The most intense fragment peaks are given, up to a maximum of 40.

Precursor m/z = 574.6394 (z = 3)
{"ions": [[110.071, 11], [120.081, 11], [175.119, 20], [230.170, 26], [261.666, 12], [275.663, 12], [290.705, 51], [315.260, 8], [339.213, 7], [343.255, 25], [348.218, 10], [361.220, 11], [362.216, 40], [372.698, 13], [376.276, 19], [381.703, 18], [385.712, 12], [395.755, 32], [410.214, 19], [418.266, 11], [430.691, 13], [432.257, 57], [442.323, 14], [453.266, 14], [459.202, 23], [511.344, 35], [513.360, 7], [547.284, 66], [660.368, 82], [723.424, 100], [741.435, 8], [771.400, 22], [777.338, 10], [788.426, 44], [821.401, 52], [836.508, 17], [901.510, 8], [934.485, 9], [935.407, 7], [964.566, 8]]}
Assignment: (tmt)-IVS(ph)PDLQLDASVR, near certain, 99%
Formula: C69[13C]4H126N18[15N]O26P | Monoisotopic mass: 1720.8964 Da | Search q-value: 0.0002 | From protein: Titin (Ttn, A2ASS6) | Position in protein: 18308-18320 | Species: Mus musculus
Peak identities: 175.119 y1 | 230.170 cleaved tag | 315.260 a1 | 343.255 b1 | 361.220 y3 | 385.712 y7-H2O^2+ | 432.257 y4 | 442.323 b2 | 511.344 b3-H3PO4 | 547.284 y5 | 660.368 y6 | 723.424 b5-H3PO4 | 771.400 y7-NH3 | 788.426 y7 | 821.401 b5 | 836.508 b6-H3PO4 | 901.510 y8 | 934.485 b6 | 964.566 b7-H3PO4

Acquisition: The biological source of the sample is Mus musculus. Conditions of this sample: strain: C57BL/6J; material: quadriceps muscle; extract: TiO2 phosphopeptide enrichment (acetyl-lysine flow-through); sex: male; mixed groups: young, aged, aged + Corylin, pooled reference. Protease: trypsin. Mass spectrometer: Orbitrap Fusion Lumos.